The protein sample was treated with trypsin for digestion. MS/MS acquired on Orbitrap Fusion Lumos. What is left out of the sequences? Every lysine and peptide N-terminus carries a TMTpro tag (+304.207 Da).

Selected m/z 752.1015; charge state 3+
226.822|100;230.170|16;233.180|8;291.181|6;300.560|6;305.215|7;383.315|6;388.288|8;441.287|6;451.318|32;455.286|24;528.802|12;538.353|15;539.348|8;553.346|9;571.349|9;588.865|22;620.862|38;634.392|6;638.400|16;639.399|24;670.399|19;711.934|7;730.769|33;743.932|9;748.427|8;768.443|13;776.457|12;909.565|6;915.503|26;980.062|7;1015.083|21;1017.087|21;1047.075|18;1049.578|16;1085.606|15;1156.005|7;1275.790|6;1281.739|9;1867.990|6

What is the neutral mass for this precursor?
2253.283 Da, obtained as 3 × (m/z − 1.00728).

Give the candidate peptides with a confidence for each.
GKDM[Oxidation]IAVFETSK
ID confidence: very strong

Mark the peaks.
451.318 is y1+ | 538.353 is y2+ | 639.399 is y3+ | 768.443 is y4+ | 915.503 is y5+ | 1085.606 is y7+ | 909.565 is b3+ | 455.286 is b3++ | 528.802 is b4++ | 620.862 is b6++ | 670.399 is b7++ | 743.932 is b8++ | 1281.739 is y9-CH4SO+ | 1275.790 is b7-CH4SO+ | 730.769 is parent-CH4SO+++ | 305.215 is intact tag